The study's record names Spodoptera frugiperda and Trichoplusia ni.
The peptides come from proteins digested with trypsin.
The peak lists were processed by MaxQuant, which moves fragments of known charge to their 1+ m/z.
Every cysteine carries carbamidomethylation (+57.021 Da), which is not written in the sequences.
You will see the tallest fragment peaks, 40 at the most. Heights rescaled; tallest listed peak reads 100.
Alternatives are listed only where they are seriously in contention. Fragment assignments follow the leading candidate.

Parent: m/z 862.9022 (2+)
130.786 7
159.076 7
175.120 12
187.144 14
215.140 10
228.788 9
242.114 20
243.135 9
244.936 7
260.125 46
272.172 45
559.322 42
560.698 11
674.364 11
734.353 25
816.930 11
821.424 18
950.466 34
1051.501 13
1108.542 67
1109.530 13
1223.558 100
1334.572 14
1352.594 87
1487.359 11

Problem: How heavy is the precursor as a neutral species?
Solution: The neutral mass is 1723.790 Da, from (m/z − 1.00728) × 2.

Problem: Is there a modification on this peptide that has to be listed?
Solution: Modifications to report: none.

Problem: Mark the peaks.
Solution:
175.120  y1
272.172  y2
559.322  y5
821.424  y7
950.466  y8
1051.501  y9
1108.542  y10
1223.558  y11
1352.594  y12
159.076  b2
260.125  b3
1334.572  y12-18
242.114  b3-18
187.144  int. TL-28
215.140  int. TL
243.135  int. LE

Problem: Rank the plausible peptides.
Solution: TGTLEDGTEFDSSIPR, probability 99%

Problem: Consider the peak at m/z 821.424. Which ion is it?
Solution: It is y7 at m/z 821.424: the last 7 residues (FDSSIPR), charge 1+.

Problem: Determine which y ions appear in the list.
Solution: y1, y2, y5, y7, y8, y9, y10, y11 and y12.